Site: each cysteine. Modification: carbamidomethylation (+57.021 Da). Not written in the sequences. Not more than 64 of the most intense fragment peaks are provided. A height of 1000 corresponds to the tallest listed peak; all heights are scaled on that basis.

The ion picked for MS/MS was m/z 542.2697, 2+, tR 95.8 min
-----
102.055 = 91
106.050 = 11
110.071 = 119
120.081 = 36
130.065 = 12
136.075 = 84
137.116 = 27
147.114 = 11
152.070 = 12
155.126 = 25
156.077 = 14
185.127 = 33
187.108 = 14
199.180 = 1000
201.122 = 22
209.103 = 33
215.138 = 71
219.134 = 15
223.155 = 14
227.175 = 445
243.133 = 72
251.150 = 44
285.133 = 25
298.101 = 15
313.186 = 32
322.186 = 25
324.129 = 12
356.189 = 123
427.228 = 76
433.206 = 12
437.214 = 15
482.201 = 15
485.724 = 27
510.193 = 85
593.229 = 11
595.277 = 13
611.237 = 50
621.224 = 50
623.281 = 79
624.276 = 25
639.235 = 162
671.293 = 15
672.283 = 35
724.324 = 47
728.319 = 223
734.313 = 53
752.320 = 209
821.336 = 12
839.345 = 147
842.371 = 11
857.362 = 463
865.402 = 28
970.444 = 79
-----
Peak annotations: [(199.180, "a2"), (857.362, "y8"), (227.175, "b2"), (728.319, "y7"), (839.345, "y8-H2O"), (356.189, "y3"), (110.071, "imm H"), (102.055, "imm E"), (970.444, "y9"), (427.228, "y4"), (243.133, "internal-LE"), (215.138, "internal-LE-CO"), (251.150, "internal-HL"), (209.103, "internal-AH"), (865.402, "b8"), (485.724, "y9(2+)"), (322.186, "internal-AHL"), (201.122, "y2-H2O"), (671.293, "y6"), (219.134, "y2"), (437.214, "internal-DAHL"), (223.155, "internal-HL-CO"), (433.206, "b8(2+)"), (324.129, "internal-DAH"), (106.050, "y1")]
Likeliest peptide: LLEGEDAHLS (prob. 0.99)
Calculated monoisotopic mass: 1082.5244 Da | Precursor error: +0.4 ppm | Bonds covered: 8 of 9 | Precursor neutral mass: 1082.525 Da | Residues whose order the peaks leave open: E5-D6

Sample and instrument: Material from Homo sapiens was analysed. Sample details: material: breast tumour tissue (FFPE) spiked with super-SILAC mix. Method used for fragmentation: HCD.